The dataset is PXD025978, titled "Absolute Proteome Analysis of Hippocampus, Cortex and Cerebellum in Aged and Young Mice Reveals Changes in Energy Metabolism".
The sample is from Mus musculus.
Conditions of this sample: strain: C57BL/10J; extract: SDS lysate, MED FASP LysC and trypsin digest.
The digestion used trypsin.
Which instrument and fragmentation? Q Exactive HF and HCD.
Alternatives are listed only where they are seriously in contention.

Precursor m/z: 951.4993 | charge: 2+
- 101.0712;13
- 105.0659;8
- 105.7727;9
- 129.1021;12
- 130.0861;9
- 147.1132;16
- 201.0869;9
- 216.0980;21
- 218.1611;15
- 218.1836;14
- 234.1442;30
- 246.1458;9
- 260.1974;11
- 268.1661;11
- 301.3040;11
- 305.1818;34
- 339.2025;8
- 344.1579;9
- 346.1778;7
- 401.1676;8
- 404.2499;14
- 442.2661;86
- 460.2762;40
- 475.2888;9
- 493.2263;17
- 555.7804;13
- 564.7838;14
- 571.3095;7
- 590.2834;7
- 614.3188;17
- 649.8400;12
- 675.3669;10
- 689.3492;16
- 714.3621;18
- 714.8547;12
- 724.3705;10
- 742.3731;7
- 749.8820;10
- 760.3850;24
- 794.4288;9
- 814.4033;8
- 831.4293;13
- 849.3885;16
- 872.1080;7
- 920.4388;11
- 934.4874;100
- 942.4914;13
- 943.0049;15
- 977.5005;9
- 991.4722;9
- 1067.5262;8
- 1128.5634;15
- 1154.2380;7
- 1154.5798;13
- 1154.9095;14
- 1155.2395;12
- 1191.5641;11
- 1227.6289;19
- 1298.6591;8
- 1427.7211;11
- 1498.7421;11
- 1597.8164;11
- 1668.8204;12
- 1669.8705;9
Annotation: immonium Q at 101.0712; y1-H2O at 129.1021; y1-NH3 at 130.0861; y1 at 147.1132; y2 at 234.1442; y3 at 305.1818; y4 at 404.2499; y5 at 475.2888; b10-H2O^2 at 555.7804; b10^2 at 564.7838; b11^2 at 614.3188; b12^2 at 649.8400; y7 at 675.3669; b13^2 at 714.3621; b14^2 at 749.8820; y15^2 at 794.4288; b7 at 814.4033; prec-H2O^2 at 942.4914; b10 at 1128.5634; b11 at 1227.6289; b12 at 1298.6591; b13 at 1427.7211; b14 at 1498.7421; b15 at 1597.8164
First choice: AQDRTLENTVVAEAVASK
Estimated confidence: high
PTMs: none | Chemical formula: C79H136N24O30 | Monoisotopic mass: 1900.9854 Da | Precursor error: -0.7 ppm | Matched intensity: 34% | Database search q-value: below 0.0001 | Taxon: Mus musculus | Neutral mass: 1900.984 Da